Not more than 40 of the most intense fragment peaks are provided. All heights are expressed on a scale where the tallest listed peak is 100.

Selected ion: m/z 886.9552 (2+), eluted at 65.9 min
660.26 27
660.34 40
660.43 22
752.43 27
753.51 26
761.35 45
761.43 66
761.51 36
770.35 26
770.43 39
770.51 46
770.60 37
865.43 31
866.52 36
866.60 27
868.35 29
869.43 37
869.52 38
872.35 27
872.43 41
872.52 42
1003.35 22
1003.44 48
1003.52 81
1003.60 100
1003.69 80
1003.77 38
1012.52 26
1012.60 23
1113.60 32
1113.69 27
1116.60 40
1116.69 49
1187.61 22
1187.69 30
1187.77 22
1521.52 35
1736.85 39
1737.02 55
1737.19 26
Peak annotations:
| m/z | ion |
|---|---|
| 1003.60 | y8 |
| 761.43 | y6 |
| 1116.69 | y9 |
| 770.51 | b8 |
| 660.34 | y5 |
| 866.52 | b9-NH3 |
| 1113.60 | b11 |
| 1187.69 | y10 |
| 752.43 | b8-H2O |
| 1012.52 | b10 |
Hits: {"AINATDALIETNQVD[Carbamidomethyl]K": "35%"}
Neutral mass: 1771.896 Da

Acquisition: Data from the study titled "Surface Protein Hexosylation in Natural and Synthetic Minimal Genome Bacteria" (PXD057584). Organisms in this study: Mycoplasmoides genitalium G37 and Mycoplasma mycoides subsp. capri str. GM12. Sample conditions: strain: JCVI-Syn3A; material: membrane-enriched cell fraction; genotype: synthetic minimal genome; medium: SP4 medium with 3 mg/mL maltose; time: stationary phase; extract: trypsin/Lys-C digest, C18 cleanup. Proteins were digested with trypsin. Acquired on LTQ Orbitrap Velos Pro. Fragment masses are of low resolution, good to about 0.5 m/z.